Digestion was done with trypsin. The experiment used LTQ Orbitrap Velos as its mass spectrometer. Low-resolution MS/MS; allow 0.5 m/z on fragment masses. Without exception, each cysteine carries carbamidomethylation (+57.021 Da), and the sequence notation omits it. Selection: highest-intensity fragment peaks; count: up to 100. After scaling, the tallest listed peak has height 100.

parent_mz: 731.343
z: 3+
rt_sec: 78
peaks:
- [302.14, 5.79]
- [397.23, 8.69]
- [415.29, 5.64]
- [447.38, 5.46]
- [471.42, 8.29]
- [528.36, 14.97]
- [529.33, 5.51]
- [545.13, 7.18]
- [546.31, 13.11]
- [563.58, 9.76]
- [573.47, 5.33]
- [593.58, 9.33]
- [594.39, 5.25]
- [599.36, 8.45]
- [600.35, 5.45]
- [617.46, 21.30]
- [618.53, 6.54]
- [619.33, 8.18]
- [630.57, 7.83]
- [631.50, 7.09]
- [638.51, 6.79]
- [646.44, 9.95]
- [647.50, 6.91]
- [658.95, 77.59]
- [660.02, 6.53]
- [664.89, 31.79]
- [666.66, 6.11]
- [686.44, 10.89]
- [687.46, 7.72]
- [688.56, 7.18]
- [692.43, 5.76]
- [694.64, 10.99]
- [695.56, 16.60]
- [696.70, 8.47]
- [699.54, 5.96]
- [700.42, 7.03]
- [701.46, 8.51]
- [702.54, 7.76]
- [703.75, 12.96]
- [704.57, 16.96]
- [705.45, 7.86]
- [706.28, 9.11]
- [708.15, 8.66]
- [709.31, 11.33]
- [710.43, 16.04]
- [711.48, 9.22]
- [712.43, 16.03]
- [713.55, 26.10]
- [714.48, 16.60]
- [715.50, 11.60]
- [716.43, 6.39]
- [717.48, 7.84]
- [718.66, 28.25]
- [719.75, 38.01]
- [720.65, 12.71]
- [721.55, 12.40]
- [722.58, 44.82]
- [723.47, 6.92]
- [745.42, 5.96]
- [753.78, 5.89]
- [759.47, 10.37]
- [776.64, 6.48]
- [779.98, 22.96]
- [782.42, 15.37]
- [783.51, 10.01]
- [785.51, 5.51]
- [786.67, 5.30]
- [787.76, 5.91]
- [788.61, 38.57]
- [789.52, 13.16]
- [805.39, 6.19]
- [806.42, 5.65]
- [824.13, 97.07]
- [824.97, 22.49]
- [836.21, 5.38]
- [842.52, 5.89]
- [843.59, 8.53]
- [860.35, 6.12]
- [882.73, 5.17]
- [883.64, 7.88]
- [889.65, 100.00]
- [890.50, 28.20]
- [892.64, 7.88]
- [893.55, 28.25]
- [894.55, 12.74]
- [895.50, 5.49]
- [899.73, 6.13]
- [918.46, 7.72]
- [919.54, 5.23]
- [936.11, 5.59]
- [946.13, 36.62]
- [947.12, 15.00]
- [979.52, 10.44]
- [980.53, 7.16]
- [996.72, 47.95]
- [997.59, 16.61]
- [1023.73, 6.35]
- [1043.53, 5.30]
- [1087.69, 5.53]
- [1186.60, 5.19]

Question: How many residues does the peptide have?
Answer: Number of residues: 20.

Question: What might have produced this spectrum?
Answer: AETLMAQPFDAVIFHGDSDK
ID confidence: 99%
Other candidates: none

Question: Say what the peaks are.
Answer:
mz,ion
805.39,y7
918.46,y8
788.61,y14 2+
824.13,y15 2+
889.65,y16 2+
946.13,y17 2+
996.72,y18 2+
664.89,y18 3+
302.14,b3
415.29,b4
546.31,b5
617.46,b6
745.42,b7
842.52,b8
694.64,b13 2+
397.23,b4-H2O
599.36,b6-H2O
618.53,b6 13C
919.54,y8 13C